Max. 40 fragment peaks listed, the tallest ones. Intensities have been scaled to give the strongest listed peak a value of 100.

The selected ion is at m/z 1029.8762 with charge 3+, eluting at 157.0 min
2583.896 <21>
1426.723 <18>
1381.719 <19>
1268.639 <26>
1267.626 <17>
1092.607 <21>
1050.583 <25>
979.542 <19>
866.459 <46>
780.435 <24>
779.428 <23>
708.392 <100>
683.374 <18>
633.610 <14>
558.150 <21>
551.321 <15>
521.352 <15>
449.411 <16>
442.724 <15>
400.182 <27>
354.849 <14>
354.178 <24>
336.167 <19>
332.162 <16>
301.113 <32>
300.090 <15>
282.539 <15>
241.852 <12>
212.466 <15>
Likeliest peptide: ENGVVPVIMEILGQDILGC[Carbamidomethyl]ALSAPLTSYK - highly likely, 90%
Chemical formula: C137H227N33O43S2
Theoretical neutral mass: 3086.6032 Da
Mass error: +1.2 ppm
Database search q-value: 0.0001
Species: Dicentrarchus labrax
Assigned peaks: 708.392 (y6) | 866.459 (y8) | 301.113 (b3) | 400.182 (b4) | 1268.639 (y12+i) | 1050.583 (y10) | 779.428 (y7) | 979.542 (y9) | 683.374 (PVIMEI internal) | 1267.626 (y12)

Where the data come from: Organism of origin: Dicentrarchus labrax. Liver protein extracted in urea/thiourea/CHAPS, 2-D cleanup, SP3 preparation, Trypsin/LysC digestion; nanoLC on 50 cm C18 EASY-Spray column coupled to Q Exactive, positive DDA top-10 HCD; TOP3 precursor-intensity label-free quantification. Sample details: material: liver; time: 85 days of feeding. Enzyme: trypsin. Instrument | Q Exactive.